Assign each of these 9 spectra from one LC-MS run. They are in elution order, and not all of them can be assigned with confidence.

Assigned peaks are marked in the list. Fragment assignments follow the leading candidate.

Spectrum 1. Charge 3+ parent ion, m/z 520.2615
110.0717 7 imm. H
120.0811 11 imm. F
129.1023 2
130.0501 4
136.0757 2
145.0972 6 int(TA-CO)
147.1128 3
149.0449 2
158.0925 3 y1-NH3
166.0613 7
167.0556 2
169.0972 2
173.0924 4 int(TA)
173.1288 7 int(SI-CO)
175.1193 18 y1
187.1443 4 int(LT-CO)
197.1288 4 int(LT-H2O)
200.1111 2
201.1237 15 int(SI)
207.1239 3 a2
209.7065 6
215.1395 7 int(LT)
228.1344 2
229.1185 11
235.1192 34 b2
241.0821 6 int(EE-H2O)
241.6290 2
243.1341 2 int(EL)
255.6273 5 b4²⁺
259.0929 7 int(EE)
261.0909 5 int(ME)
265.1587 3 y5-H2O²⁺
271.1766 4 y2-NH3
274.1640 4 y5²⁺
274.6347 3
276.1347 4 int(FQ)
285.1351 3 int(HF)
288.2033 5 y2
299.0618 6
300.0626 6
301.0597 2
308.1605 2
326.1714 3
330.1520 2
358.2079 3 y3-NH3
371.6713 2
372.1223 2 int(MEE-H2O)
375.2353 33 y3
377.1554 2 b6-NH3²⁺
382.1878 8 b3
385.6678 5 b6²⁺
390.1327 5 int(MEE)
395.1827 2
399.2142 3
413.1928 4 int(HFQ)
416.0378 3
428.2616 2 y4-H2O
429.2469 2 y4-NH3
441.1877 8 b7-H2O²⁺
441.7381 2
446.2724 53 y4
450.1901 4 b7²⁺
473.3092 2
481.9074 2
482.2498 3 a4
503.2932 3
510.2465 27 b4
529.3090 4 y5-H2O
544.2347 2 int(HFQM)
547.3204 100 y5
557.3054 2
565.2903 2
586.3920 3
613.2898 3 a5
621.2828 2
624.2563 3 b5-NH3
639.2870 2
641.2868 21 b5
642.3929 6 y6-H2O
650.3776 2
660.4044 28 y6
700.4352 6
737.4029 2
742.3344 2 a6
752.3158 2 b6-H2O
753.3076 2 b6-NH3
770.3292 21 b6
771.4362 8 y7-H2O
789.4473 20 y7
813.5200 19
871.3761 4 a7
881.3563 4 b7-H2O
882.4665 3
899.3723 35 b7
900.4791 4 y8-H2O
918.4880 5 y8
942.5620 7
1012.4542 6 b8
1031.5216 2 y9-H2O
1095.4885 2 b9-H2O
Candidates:
1. PHFQMEELTASIR [secure, 99%]
Species: Cupriavidus necator

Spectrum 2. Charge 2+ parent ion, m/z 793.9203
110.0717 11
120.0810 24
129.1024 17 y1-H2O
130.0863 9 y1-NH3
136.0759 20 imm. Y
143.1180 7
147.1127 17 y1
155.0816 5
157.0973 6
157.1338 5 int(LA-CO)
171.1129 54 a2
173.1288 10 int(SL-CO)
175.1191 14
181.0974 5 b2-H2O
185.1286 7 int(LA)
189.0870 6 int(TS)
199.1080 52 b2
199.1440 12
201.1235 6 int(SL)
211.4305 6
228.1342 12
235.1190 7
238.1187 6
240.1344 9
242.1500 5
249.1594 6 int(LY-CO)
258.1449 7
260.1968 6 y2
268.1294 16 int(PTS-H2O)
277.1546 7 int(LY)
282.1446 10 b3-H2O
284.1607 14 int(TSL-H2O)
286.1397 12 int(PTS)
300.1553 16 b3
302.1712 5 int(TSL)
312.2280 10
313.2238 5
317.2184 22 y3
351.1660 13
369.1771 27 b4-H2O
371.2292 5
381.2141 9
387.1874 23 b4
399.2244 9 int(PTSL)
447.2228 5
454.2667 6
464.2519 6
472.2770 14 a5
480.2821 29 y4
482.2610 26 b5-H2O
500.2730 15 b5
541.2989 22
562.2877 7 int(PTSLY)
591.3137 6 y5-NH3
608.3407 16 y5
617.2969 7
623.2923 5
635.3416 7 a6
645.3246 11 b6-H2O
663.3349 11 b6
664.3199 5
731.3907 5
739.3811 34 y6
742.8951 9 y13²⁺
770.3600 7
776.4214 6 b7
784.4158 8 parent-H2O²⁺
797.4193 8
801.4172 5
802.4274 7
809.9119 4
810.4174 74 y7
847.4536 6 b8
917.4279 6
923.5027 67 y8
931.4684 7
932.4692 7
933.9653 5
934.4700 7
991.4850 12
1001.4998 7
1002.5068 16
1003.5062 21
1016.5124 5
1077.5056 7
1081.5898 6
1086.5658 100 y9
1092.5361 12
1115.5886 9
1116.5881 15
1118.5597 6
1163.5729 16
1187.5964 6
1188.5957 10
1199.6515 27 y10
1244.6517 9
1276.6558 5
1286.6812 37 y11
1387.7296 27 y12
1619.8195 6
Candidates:
1. TPTSLYLAMQYGLK as its M+1 isotope [secure, 99%]
Species: Cupriavidus necator

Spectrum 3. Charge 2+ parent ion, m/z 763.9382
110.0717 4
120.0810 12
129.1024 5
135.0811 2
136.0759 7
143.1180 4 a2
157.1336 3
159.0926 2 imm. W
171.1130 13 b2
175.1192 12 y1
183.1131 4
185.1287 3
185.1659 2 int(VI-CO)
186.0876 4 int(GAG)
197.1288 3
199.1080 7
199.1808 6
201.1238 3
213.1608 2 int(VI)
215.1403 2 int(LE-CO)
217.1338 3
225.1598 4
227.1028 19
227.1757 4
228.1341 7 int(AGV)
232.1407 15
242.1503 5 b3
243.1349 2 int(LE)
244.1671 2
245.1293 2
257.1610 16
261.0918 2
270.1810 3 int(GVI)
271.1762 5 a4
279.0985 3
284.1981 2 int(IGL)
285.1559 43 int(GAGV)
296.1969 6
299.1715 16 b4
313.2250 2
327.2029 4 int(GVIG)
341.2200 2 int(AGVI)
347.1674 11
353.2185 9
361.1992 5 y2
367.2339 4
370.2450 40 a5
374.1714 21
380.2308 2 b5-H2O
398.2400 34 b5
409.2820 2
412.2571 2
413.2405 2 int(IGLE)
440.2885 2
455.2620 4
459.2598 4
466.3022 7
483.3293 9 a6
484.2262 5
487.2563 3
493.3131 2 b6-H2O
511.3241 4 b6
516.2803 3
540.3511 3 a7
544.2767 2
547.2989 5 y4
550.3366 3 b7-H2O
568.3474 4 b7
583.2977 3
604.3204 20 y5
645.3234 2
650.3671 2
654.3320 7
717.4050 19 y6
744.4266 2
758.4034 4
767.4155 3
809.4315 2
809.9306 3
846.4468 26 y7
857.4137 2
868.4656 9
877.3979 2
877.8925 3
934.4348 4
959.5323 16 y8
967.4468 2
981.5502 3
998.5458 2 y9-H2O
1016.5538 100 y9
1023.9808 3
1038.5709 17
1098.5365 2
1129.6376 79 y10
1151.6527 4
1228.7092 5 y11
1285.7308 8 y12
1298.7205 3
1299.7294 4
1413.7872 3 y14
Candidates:
1. IGAGVIGLELGSVWR [secure, 99%]
Species: Cupriavidus necator

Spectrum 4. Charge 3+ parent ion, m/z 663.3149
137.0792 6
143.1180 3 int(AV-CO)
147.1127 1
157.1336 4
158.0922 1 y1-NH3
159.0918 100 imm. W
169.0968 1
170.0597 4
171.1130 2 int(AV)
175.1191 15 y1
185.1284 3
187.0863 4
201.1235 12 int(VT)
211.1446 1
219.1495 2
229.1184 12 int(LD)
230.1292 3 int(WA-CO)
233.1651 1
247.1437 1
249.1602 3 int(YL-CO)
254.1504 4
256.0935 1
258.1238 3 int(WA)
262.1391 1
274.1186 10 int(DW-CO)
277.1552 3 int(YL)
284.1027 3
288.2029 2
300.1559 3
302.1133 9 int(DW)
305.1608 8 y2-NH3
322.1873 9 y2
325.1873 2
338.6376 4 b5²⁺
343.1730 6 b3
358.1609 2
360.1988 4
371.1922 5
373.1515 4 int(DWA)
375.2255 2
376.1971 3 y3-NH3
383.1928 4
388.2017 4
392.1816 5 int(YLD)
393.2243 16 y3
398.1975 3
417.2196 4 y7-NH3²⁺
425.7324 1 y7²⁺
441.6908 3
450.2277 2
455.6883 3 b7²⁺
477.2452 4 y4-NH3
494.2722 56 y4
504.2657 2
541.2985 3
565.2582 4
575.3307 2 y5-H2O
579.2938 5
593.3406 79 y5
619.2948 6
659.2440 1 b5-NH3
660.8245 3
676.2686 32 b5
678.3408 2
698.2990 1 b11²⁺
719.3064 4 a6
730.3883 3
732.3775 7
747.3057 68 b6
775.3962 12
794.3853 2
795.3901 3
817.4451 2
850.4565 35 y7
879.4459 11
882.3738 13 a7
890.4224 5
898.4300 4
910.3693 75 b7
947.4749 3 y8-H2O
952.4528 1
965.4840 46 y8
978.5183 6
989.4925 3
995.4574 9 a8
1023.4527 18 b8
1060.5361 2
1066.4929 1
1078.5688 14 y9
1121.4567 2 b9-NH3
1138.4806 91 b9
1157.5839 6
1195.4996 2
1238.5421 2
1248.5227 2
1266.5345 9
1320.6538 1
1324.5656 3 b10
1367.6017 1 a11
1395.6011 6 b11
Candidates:
1. RADW[+31.9898]DAYLDWAVTAFR [probable, 85%]
Species: Cupriavidus necator

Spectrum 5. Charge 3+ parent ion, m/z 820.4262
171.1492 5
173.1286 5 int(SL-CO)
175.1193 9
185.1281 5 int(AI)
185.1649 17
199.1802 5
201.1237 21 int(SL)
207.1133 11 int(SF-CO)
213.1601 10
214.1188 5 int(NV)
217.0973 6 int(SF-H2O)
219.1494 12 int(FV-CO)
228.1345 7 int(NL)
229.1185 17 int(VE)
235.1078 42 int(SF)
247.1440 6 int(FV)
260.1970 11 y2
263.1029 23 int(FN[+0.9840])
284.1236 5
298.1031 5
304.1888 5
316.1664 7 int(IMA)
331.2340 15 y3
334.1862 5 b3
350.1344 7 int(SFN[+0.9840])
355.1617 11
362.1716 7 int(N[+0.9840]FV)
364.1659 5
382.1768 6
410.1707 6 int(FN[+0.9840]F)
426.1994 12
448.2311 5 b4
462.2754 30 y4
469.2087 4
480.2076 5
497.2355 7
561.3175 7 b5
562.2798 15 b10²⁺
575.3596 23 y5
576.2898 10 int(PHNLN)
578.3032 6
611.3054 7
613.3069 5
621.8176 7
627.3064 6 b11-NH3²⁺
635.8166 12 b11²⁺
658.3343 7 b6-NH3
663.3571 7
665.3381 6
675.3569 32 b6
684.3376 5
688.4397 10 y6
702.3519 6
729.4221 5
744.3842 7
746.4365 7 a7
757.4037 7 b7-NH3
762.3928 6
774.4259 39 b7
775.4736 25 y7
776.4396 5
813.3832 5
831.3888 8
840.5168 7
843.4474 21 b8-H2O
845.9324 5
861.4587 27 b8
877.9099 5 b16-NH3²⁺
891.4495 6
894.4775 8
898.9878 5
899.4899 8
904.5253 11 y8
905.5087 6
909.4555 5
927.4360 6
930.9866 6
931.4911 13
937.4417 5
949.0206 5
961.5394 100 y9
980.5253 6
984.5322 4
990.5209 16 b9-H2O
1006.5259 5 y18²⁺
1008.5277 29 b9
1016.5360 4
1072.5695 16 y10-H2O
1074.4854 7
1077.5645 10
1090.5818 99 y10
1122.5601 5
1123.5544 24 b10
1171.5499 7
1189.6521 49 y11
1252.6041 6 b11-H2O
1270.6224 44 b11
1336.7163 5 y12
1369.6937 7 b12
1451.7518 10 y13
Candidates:
1. VPHNLNVSFN[+0.9840]FVEGESLIMAIK [secure, 99%]
Species: Cupriavidus necator

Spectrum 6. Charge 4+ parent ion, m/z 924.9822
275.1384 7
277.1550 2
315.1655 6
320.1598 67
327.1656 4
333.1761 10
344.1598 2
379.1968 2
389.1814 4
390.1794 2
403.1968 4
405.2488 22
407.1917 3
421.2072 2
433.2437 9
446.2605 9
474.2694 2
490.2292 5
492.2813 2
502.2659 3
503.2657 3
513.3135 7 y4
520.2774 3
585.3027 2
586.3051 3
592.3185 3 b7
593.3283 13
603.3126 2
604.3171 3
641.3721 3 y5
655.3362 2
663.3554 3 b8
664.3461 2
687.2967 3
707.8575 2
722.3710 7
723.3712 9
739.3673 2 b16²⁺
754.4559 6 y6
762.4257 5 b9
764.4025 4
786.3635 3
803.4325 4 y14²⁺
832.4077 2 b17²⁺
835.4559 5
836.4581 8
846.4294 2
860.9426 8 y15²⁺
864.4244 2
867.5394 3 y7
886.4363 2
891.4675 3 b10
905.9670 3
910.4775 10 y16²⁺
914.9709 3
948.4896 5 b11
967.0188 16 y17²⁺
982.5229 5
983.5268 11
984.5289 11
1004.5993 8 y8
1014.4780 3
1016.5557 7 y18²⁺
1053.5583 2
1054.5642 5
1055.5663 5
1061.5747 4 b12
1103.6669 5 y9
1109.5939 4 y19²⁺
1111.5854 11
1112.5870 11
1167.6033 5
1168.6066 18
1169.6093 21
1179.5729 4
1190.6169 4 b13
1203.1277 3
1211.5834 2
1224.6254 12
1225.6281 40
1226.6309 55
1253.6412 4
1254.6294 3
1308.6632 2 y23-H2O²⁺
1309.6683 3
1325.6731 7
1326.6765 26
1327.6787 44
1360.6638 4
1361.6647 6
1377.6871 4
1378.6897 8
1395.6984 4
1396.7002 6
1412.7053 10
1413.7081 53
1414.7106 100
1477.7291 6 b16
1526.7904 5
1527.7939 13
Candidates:
1. GAGGHIVAVEGLETGEWVLVDC[+57.0215]GDAVVHILQPQLR as its M+2 isotope [secure, 99%]
Species: Cupriavidus necator

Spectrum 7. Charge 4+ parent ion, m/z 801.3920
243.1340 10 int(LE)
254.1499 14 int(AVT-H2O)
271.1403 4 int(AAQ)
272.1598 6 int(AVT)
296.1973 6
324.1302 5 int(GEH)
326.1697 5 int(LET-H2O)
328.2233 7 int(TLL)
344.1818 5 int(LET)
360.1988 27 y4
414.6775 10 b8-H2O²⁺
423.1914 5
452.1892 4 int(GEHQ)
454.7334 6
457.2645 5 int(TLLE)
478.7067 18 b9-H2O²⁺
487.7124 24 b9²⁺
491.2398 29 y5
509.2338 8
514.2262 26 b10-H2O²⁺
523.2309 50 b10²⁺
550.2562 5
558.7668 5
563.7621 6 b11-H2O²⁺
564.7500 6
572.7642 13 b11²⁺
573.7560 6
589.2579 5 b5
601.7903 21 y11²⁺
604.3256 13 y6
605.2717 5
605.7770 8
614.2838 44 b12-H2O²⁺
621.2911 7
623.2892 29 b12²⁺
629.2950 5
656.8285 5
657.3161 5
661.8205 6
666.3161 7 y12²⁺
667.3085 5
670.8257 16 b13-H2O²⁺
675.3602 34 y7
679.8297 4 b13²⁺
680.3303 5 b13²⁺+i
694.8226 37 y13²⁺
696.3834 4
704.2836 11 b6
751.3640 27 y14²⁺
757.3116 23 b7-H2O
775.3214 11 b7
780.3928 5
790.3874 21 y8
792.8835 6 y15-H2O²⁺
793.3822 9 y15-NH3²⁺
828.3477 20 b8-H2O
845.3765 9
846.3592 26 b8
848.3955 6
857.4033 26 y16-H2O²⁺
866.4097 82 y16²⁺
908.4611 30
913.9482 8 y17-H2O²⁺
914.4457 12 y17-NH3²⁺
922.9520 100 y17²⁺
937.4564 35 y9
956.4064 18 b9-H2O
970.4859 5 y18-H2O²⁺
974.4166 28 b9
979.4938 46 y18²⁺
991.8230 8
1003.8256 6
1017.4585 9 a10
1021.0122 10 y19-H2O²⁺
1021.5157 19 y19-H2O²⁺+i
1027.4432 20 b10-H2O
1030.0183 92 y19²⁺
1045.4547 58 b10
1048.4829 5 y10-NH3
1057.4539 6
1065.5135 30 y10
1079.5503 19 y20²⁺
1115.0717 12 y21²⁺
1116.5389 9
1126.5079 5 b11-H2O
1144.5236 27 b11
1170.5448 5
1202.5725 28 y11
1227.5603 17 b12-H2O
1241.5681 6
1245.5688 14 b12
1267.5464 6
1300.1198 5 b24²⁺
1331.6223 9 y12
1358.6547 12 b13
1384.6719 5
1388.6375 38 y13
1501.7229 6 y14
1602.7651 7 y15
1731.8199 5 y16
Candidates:
1. ETDSRN[+0.9840]AAQAVTLLETIGEHQFDALMGGAR [secure, 98%]
Species: Cupriavidus necator

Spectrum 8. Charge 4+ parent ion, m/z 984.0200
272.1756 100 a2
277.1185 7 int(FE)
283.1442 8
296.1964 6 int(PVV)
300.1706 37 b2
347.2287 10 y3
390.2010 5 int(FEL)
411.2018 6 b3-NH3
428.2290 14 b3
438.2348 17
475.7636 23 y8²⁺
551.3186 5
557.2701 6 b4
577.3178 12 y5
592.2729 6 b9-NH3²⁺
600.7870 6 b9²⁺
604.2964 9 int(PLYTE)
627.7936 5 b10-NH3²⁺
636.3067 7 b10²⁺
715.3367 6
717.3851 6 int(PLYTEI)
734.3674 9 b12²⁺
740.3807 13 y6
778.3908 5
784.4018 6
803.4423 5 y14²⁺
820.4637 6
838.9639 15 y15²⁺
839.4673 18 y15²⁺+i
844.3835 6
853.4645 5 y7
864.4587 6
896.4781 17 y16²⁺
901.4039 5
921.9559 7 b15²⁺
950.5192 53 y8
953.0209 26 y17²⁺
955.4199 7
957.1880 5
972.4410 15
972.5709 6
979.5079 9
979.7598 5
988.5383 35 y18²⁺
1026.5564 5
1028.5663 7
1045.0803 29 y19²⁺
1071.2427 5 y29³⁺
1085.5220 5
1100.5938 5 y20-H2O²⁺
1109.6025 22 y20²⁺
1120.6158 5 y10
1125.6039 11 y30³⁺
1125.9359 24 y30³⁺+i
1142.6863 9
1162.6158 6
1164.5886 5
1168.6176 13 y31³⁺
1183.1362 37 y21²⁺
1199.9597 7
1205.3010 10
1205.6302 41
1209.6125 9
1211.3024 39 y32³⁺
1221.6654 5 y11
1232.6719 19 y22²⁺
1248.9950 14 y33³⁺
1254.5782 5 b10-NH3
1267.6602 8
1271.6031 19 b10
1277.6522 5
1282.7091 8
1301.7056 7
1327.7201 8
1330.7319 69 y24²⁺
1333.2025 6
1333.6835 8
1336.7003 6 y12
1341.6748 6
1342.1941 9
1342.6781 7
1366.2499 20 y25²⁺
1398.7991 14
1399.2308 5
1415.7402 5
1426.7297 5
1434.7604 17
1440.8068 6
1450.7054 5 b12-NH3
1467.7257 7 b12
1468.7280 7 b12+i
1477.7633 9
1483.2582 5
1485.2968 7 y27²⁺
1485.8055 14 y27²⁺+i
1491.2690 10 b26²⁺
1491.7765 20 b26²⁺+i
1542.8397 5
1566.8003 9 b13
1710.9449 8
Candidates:
1. WLQEYELTHAPVVFELALDALRDTGLPLYTEISK as its M+2 isotope [secure, 99%]
Species: Cupriavidus necator

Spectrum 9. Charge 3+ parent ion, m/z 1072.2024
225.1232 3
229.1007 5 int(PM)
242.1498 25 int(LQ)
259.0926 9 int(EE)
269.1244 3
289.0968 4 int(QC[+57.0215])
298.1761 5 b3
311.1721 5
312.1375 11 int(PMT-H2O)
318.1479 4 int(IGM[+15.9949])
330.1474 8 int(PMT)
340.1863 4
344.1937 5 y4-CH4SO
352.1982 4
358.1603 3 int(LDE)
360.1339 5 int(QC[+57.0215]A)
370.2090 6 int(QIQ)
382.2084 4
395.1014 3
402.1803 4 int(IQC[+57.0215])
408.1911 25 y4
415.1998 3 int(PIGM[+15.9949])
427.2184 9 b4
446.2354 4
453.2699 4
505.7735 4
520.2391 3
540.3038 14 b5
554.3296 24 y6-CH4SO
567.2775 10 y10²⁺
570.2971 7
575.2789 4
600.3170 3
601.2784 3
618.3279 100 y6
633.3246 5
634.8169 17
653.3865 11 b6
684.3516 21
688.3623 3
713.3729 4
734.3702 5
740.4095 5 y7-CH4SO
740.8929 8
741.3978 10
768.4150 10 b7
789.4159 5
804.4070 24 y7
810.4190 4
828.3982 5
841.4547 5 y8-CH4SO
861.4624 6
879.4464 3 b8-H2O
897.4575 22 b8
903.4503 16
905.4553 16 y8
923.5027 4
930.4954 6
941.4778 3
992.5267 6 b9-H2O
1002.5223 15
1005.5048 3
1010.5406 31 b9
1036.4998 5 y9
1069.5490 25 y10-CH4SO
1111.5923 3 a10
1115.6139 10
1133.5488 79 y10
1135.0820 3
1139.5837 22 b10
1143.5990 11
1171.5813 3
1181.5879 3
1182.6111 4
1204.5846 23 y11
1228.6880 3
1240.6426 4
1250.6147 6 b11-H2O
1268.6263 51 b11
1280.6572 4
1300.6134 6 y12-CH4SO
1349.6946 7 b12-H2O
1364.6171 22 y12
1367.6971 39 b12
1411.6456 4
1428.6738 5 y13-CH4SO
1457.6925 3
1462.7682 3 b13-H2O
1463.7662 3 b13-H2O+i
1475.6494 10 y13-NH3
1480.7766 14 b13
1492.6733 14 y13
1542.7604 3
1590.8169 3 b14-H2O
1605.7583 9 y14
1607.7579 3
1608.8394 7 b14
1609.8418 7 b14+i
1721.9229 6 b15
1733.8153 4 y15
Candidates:
1. PSIELLDEIEEVLQIQC[+57.0215]APMTWPIGM[+15.9949]GK as its M+1 isotope [uncertain, 40%]
2. SPIELLDEIEEVLQIQC[+57.0215]APMTWPIGM[+15.9949]GK as its M+1 isotope [outside chance, 35%]
Two adjacent residues could be the other way round.

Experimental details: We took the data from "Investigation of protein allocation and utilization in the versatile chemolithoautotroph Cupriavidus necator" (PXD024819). Origin (species): Cupriavidus necator H16. The sample: strain: H16 (DSM 428); genome: GCA_000009285.2; material: whole cells; setting: chemostat steady state; medium: minimal medium, ammonium limitation (fructose carbon source); dilution rate: 0.25 per hour. Digested with trypsin. Fragmentation by HCD; spectra measured on Q Exactive HF.